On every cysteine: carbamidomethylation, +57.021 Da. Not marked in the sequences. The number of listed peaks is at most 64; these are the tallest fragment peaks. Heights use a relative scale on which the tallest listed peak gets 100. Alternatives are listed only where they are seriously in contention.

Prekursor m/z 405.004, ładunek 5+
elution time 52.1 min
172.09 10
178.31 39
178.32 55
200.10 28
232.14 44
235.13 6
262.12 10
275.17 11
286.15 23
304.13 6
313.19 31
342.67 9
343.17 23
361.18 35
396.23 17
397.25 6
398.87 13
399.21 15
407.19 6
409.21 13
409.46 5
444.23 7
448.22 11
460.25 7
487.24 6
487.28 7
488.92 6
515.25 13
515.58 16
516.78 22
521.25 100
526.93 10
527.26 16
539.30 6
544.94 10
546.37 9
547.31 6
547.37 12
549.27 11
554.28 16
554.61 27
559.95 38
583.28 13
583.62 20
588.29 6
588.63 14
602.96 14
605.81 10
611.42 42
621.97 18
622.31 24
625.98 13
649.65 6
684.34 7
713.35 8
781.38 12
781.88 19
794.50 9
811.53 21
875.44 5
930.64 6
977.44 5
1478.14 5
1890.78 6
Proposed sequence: EKANHSEVMHIIGDVEGR (confidence 99%)
Modifications: none; Chemical formula: C84H137N27O29S; Matched intensity: 51%; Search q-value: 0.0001; Residues whose order the peaks leave open: A3-N4, M9-D14
Marked peaks: y2 at 232.14; y3 at 361.18; y4 at 460.25; y14³⁺ at 526.93; y16³⁺ at 588.63; z4 at 444.23; z13²⁺ at 713.35; z14²⁺ at 781.88; z16³⁺ at 583.28; z17³⁺ at 625.98; b8²⁺ at 448.22; b14²⁺ at 781.38; b14³⁺ at 521.25; b15³⁺ at 554.28; c2 at 275.17; c6 at 684.34; c6²⁺ at 342.67; c7²⁺ at 407.19; c15³⁺ at 559.95; c16³⁺ at 602.96; c17³⁺ at 621.97; y3-H2O at 343.17; y3-H2O²⁺ at 172.09; y14³⁺+i at 527.26; b15³⁺+i at 554.61; z16³⁺+i at 583.62; c17³⁺+i at 622.31

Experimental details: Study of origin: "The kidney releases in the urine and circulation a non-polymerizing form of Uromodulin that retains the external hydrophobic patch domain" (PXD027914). The sample: organism: Homo sapiens; method: Orbitrap Fusion Lumos, trypsin digest, EThcD. The digesting enzyme was trypsin. Spectra were acquired by EThcD fragmentation.